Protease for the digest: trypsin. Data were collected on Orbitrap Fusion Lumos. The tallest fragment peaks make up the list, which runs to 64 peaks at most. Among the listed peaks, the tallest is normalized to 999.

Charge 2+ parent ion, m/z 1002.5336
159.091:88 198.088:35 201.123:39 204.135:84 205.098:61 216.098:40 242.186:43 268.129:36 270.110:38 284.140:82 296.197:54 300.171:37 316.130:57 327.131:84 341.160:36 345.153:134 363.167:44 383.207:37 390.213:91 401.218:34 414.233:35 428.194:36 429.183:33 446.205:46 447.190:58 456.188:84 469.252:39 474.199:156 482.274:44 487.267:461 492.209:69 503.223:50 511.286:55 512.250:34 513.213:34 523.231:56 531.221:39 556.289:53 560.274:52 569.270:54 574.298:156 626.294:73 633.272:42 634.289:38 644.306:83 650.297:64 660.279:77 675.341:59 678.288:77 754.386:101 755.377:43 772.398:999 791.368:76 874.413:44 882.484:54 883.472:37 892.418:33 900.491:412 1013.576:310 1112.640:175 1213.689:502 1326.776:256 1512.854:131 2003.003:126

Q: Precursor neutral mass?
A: Result 2003.053 Da; calc: (m/z − 1.00728) × 2.

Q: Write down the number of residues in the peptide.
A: 18 residues long.

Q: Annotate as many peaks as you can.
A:
m/z 204.14: y2 +GK
m/z 390.21: y3 +W
m/z 487.27: y4 +P
m/z 574.30: y5 +S
m/z 675.34: y6 +T
m/z 772.40: y7 +P
m/z 900.49: y8 +K
m/z 1013.58: y9 +I
m/z 1112.64: y10 +V
m/z 1213.69: y11 +T
m/z 1326.78: y12 +L
m/z 1512.85: y13 +W
m/z 205.10: b2 +FG
m/z 363.17: b4 +GT
m/z 492.21: b5 +E
m/z 678.29: b6 +W
m/z 791.37: b7 +L
m/z 892.42: b8 +T
m/z 469.25: y4-H2O
m/z 556.29: y5-H2O
m/z 754.39: y7-H2O
m/z 755.38: y7-NH3
m/z 882.48: y8-H2O
m/z 883.47: y8-NH3
m/z 345.15: b4-H2O
m/z 474.20: b5-H2O
m/z 660.28: b6-H2O
m/z 874.41: b8-H2O
m/z 650.30: a6
m/z 198.09: int GGT-H2O
m/z 201.12: int TV
m/z 216.10: int GGT
m/z 242.19: int IK
m/z 284.14: int PW
m/z 300.17: int WL
m/z 316.13: int EW
m/z 341.16: int PWG
m/z 383.21: int WLT-H2O
m/z 401.22: int WLT
m/z 414.23: int KPTS
m/z 428.19: int SPWG
m/z 569.27: int PTSPW
m/z 626.29: int PTSPWG
m/z 159.09: imm. W

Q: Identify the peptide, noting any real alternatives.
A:
1. FGGTEWLTVIKPTSPWGK (0.99)

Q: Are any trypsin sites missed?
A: The peptide contains none.

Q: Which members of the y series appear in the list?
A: y2, y3, y4, y5, y6, y7, y8, y9, y10, y11, y12 and y13.